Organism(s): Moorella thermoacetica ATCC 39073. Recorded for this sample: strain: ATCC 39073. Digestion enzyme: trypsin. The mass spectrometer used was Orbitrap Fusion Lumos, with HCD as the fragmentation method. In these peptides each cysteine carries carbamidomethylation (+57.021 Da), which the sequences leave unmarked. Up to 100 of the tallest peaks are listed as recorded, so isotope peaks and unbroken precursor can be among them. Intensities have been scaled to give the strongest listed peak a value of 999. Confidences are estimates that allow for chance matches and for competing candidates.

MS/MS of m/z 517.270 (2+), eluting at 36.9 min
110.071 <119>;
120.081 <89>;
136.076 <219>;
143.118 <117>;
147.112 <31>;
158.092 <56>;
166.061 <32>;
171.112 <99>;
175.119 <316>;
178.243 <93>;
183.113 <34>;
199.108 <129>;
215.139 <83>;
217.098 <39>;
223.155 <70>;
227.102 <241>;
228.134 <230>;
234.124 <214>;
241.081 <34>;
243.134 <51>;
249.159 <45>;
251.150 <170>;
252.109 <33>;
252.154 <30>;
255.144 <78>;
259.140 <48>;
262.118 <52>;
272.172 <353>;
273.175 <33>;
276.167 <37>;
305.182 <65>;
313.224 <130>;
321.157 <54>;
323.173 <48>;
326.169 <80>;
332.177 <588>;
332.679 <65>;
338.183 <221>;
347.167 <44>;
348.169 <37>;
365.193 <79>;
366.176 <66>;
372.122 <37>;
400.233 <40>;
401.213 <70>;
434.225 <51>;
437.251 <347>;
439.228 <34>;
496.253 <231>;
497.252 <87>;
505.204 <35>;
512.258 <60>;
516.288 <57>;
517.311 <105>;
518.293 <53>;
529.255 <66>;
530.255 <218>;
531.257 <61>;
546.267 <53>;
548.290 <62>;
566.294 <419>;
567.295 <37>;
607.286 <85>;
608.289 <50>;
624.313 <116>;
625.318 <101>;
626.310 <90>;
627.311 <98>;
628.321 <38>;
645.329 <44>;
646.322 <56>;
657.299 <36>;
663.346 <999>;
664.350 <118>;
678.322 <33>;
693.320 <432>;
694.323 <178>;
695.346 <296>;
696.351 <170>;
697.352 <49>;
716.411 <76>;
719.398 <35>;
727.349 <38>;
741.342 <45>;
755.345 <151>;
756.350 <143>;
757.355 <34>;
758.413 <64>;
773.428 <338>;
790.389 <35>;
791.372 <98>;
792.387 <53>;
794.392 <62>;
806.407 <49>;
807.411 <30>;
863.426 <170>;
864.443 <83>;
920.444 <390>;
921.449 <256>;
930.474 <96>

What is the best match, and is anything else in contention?
* LGGLYEEPR (99%)

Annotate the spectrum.
| m/z | ion |
|---|---|
| 175.12 | y1 |
| 272.17 | y2 |
| 401.21 | y3 |
| 530.26 | y4 |
| 693.32 | y5 |
| 347.17 | y5(2+) |
| 806.41 | y6 |
| 863.43 | y7 |
| 920.44 | y8 |
| 171.11 | b2 |
| 228.13 | b3 |
| 158.09 | y1-NH3 |
| 255.14 | y2-NH3 |
| 143.12 | a2 |
| 136.08 | Y immonium |
| 273.18 | y2 M+1 |
| 531.26 | y4 M+1 |
| 694.32 | y5 M+1 |
| 807.41 | y6 M+1 |
| 921.45 | y8 M+1 |
Likely co-fragmented peptide: IHNFNEVAQGYTR, 3+, precursor 516.93. Ions: b2 251.15, y2 276.17, b3 365.19, y3 439.23, y4 496.25, b4 512.26, y5 624.31, y6 695.35, b6 755.35